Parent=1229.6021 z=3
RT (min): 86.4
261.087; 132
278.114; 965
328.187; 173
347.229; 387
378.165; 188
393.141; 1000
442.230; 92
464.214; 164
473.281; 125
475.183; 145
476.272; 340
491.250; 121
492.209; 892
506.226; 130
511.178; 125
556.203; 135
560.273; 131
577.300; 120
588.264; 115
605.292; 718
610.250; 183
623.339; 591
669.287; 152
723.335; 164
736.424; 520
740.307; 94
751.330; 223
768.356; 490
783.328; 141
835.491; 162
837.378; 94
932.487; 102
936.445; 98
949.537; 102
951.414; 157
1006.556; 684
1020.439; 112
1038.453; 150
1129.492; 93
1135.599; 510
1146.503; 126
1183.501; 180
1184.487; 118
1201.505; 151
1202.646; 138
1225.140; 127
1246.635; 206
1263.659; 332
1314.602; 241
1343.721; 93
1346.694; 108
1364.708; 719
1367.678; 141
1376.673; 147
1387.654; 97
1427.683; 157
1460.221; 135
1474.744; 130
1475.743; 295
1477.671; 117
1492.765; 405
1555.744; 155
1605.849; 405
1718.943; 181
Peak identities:
mz,ion
347.229,y3 +TVK
476.272,y4 +E
623.339,y5 +F
736.424,y6 +L
835.491,y7 +V
949.537,y8 +N
1006.556,y9 +G
1135.599,y10 +E
1263.659,y11 +Q
1364.708,y12 +T
1492.765,y13 +Q
1605.849,y14 +L
1718.943,y15 +L
1460.221,y26(2+)
278.114,b2 +NY
393.141,b3 +D
492.209,b4 +V
605.292,b5 +L
768.356,b6 +Y
936.445,b8 +PA
1246.635,y11-17
1346.694,y12-18
1474.744,y13-18
1475.743,y13-17
932.487,y16-18(2+)
1367.678,y24-17(2+)
261.087,b2-17
475.183,b4-17
588.264,b5-17
751.330,b6-17
464.214,a4
577.300,a5
328.187,int. DVL
378.165,int. YDV
491.250,int. YDVL
506.226,int. PYGST
669.287,int. PYGSTY
Rank 1: NYDVLYPAPYGSTYNSYLLQTQEGNVLFETVK
P(correct): 99%
Modified residues: none; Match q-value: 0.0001; Order not fixed by the main ion series: N1-Y2, P7-A8, P9-Y17, T30-K32

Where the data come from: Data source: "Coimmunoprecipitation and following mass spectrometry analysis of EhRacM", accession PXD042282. Material from Entamoeba histolytica HM-1:IMSS was analysed. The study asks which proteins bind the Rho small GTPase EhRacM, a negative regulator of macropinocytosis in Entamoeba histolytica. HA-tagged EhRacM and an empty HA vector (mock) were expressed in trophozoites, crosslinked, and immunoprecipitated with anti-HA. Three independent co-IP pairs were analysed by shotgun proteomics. Recorded for this sample: strain: HM-1:IMSS; material: trophozoites; genotype: empty vector (pEhEx-HA mock); treatment: DSP crosslinking; medium: BIS medium; extract: anti-HA co-immunoprecipitation eluate. The sample was digested using trypsin. Mass spectrometer: Orbitrap Fusion Lumos.